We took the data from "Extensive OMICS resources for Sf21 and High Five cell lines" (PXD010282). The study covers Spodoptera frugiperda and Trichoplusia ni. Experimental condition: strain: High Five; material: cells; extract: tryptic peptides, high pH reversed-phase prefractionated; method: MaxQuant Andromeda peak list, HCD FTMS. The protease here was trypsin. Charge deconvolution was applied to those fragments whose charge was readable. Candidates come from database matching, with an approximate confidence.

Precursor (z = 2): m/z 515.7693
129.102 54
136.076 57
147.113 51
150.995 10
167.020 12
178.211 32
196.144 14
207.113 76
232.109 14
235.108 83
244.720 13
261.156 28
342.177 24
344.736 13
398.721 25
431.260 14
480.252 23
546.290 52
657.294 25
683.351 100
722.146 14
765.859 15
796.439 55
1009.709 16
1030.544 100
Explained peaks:
147.113: y1
261.156: y2
431.260: y4
546.290: y5
683.351: y6
342.177: y6^2
796.439: y7
398.721: y7^2
480.252: y8^2
235.108: b2
657.294: b6
129.102: y1-H2O
207.113: a2
136.076: Y immonium
Best hit: AYIHDGINK
Certainty: 99%
Close rivals: none close
Elemental formula: C46H71N13O14 | Theoretical neutral mass: 1029.5243 Da | Precursor error: -0.3 ppm | Explained intensity: 72% | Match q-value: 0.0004 | Protein: Vanin-like protein 2 isoform X1 (LOC113503225, A0A7E5WJF1) | Location: 366-374 | Species: Trichoplusia ni